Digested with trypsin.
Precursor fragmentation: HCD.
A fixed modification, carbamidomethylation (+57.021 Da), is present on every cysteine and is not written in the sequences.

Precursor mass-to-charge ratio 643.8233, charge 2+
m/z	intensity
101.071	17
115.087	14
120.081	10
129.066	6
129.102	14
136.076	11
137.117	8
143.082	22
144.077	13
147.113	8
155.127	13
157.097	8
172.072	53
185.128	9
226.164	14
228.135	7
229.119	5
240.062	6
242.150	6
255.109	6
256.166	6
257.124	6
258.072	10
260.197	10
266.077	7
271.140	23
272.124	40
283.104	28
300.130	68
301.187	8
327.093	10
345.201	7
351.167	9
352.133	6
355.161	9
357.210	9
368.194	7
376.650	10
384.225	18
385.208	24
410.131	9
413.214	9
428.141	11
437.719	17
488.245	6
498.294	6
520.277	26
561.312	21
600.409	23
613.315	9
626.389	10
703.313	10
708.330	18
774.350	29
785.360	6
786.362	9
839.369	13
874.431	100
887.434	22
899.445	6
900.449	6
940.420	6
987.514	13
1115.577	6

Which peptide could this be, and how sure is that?
[Carbamyl]-QQLPEQPFEK
ID confidence: confident, 99%
Other possibilities: none in contention

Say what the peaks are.
imm Q (101.071), imm F (120.081), y1-H2O (129.102), a1 (144.077), y1 (147.113), b1 (172.072), b2-NH3 (283.104), b2 (300.130), internal PEQ (355.161), b3 (413.214), y7^2 (437.719), y4 (520.277), y7 (874.431), y8 (987.514), y9 (1115.577)

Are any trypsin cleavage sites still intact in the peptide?
The peptide contains none.

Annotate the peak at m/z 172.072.
m/z 172.072 corresponds to b1, i.e. the first residue (Q), charge 1+.

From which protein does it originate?
28S rRNA (cytosine(4447)-C(5))-methyltransferase (NOP2, P46087), residues 758 to 767.

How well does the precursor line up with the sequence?
The deviation from the calculated m/z of 643.8224 is +1.4 ppm.